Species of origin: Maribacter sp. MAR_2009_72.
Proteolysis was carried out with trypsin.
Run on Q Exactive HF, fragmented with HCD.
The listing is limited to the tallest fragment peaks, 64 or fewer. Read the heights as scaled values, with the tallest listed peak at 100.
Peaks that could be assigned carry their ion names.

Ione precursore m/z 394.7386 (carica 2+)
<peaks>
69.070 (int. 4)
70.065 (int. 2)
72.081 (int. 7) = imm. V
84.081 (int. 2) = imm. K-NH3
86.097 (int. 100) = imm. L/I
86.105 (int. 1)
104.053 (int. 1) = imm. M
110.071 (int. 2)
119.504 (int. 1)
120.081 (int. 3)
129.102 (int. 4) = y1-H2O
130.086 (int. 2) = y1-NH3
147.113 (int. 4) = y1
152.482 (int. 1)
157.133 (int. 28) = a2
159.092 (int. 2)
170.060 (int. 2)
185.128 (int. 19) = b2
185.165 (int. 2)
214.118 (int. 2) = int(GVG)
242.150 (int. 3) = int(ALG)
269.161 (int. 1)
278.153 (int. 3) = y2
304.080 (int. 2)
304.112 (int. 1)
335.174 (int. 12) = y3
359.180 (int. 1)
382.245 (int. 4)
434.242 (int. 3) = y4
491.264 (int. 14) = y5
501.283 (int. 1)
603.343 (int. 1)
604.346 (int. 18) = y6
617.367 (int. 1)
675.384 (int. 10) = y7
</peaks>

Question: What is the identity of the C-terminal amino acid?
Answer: K (lysine).

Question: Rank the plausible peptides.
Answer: IALGVGMK
Chance of being right: 0.99

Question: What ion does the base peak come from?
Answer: m/z 86.097 is identified as imm. L/I, representing the immonium ion of leucine or isoleucine.

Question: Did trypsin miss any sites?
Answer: None.